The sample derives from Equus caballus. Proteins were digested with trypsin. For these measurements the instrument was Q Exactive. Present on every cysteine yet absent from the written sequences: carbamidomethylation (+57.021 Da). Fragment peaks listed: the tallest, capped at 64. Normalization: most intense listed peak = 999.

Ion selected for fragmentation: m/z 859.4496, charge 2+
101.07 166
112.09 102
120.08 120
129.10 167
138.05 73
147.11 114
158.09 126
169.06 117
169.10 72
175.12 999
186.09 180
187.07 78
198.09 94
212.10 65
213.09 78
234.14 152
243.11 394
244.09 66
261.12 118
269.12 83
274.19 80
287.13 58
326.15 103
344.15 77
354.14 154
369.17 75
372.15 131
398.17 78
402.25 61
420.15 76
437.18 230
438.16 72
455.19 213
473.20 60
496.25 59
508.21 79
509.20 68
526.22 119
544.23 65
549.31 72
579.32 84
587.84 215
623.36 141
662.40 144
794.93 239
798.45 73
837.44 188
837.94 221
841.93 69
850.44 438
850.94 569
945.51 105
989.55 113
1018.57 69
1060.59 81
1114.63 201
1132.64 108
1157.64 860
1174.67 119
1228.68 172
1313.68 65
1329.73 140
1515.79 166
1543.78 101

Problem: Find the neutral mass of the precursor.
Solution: The neutral mass is 1716.885 Da, from (m/z − 1.00728) × 2.

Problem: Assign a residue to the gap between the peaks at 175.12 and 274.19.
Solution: Here the gap is 99.07, a match for valine (V) with its residue mass of 99.07.

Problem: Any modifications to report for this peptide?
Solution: No modification to report.

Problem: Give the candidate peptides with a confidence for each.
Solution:
#1 EGGQTAPASTRLFQVR 99%

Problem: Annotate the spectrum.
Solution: 101.07 (Q immonium); 112.09 (R-17 immonium); 120.08 (F immonium); 158.09 (y1-17); 169.06 (b2-18); 169.10 (int(AP)); 175.12 (y1); 186.09 (int(GQ)); 187.07 (b2); 243.11 (int(GGQ)); 244.09 (b3); 269.12 (int(GQT-18)); 274.19 (y2); 287.13 (int(GQT)); 344.15 (a4); 354.14 (b4-18); 372.15 (b4); 402.25 (y3); 455.19 (b5-18); 473.20 (b5); 526.22 (b6-18); 544.23 (b6); 549.31 (y4); 579.32 (y10-17(2+)); 587.84 (y10(2+)); 623.36 (y11(2+)); 662.40 (y5); 794.93 (y15(2+)); 850.44 (precursor-18(2+)); 850.94 (precursor-17(2+)); 989.55 (y8-17); 1060.59 (y9-17); 1157.64 (y10-17); 1174.67 (y10); 1228.68 (y11-17); 1329.73 (y12-17); 1515.79 (a15); 1543.78 (b15)

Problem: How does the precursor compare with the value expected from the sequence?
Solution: Referenced to the computed m/z of 859.4526, the error is -3.5 ppm.

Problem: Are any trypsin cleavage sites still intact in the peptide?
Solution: 1 in total, after R11.